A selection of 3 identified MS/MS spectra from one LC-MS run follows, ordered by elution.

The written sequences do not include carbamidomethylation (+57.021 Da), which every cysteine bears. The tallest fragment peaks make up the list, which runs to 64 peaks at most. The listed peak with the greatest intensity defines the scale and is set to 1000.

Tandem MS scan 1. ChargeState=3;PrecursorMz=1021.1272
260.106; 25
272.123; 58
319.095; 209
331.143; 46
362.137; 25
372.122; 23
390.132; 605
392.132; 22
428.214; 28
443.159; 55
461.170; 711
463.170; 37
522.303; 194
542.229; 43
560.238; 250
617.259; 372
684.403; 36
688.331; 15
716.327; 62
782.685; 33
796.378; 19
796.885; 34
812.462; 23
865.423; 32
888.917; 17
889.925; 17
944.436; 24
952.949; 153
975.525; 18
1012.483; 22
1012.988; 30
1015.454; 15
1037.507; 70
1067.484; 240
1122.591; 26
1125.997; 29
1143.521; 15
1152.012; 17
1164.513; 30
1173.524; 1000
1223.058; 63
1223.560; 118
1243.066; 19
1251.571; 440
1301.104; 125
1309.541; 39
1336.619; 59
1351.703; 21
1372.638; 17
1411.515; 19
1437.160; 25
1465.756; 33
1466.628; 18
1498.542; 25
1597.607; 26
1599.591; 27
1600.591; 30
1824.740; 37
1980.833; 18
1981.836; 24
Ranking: {"[Acetyl]-M[Oxidation]EAAVGVPDGGDQGGAGPREDATPMDAYLR": "90%"}
Protein match: OTU domain-containing protein 4 (OTUD4, Q01804)
Organism: Homo sapiens
Neutral mass: 3060.360 Da
Peak annotations:
mz,ion
1173.524,y23++
461.170,b4
390.132,b3
1251.571,y25++
617.259,b6
560.238,b5
1067.484,y21++
319.095,b2
522.303,y4
952.949,y18++
1301.104,y26++
1223.560,y24++ 13C
1037.507,y9
1223.058,y24++
716.327,b7
1336.619,y27++
272.123,internal EAA
443.159,b4-H2O
542.229,b5-H2O
796.885,y14++ 13C
865.423,y7
1164.513,y23-H2O++
362.137,a3
944.436,y18-NH3++
372.122,b3-H2O
1243.066,y25-NH3++
796.378,y14++
888.917,y17++
688.331,a7
1015.454,precursor-NH3+++

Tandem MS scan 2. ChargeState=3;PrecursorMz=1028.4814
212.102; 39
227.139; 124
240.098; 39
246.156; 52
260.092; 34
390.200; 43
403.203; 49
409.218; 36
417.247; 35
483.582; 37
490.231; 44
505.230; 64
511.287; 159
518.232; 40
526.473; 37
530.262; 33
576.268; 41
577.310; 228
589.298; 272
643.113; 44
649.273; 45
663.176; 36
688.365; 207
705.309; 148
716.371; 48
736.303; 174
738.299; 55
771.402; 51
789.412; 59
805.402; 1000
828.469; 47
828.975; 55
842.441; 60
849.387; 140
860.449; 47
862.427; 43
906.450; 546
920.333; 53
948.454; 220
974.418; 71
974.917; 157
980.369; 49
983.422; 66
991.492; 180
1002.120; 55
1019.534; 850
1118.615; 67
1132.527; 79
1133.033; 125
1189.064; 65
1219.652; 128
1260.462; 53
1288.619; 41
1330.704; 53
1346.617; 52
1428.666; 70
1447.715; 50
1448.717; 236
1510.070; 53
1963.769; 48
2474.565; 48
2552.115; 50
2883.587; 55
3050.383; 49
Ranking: {"VGDFGLVTAMDQDEEEQTVLTPMPAYAR": "90%"}
Protein match: Eukaryotic translation initiation factor 2-alpha kinase 3 (EIF2AK3, Q9NZJ5)
Organism: Homo sapiens
Neutral mass: 3082.422 Da
Peak annotations:
mz,ion
805.402,y7
1019.534,y9
906.450,y8
589.298,b6
577.310,y5
688.365,b7
991.492,b10
1219.652,y11
842.441,b9-H2O
789.412,b8
246.156,y2
771.402,b8-H2O
403.203,y7++
860.449,b9
409.218,y3
417.247,internal FGLV

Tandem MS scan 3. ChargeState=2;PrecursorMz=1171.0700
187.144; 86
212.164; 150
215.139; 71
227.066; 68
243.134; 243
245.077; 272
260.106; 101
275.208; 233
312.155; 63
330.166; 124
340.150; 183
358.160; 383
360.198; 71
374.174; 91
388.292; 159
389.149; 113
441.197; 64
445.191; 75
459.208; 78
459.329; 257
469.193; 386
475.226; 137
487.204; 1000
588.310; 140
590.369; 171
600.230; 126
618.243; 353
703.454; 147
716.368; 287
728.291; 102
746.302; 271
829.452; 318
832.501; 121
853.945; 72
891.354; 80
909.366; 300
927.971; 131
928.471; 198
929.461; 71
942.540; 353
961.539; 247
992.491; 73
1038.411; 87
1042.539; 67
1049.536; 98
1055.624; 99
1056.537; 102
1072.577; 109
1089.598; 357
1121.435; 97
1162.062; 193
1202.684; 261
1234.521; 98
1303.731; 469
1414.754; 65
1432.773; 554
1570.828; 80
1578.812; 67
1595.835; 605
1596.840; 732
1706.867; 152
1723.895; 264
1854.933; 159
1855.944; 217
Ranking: {"[Acetyl]-SDLEMQYETLQEELMALKK": "99%"}
Protein match: Keratin, type I cytoskeletal 9 (KRT9, P35527)
Organism: Homo sapiens
Neutral mass: 2340.125 Da
Peak annotations:
mz,ion
487.204,b4
1596.840,y13 13C
1595.835,y13
1432.773,y12
1303.731,y11
469.193,b4-H2O
358.160,b3
1089.598,y9
618.243,b5
909.366,b7
245.077,b2
746.302,b6
1723.895,y14
1202.684,y10
459.329,y4
961.539,y8
243.134,internal LE
275.208,y2
1855.944,y15 13C
928.471,y15++ 13C
1162.062,precursor-H2O++
340.150,b3-H2O
590.369,y5
1854.933,y15
388.292,y3
1706.867,y14-NH3
703.454,y6
927.971,y15++
600.230,b5-H2O
330.166,a3
832.501,y7
389.149,internal EMQ
1072.577,y9-NH3
728.291,b6-H2O
260.106,internal MQ
1234.521,b10-H2O
374.174,internal LEM
1038.411,b8
187.144,internal TL-CO
891.354,b7-H2O
459.208,a4
992.491,y16++
853.945,y14-NH3++
215.139,internal TL
227.066,b2-H2O
1578.812,y13-NH3
1414.754,y12-H2O

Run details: The analysed material came from Homo sapiens. The sample: strain: A549; material: cells; treatment: TNF-alpha; extract: FLAG-TNF receptor complex pull-down, in-gel digestion; method: SILAC labelling; fraction: 2. Peptides were produced with trypsin as the protease. Precursor fragmentation: HCD.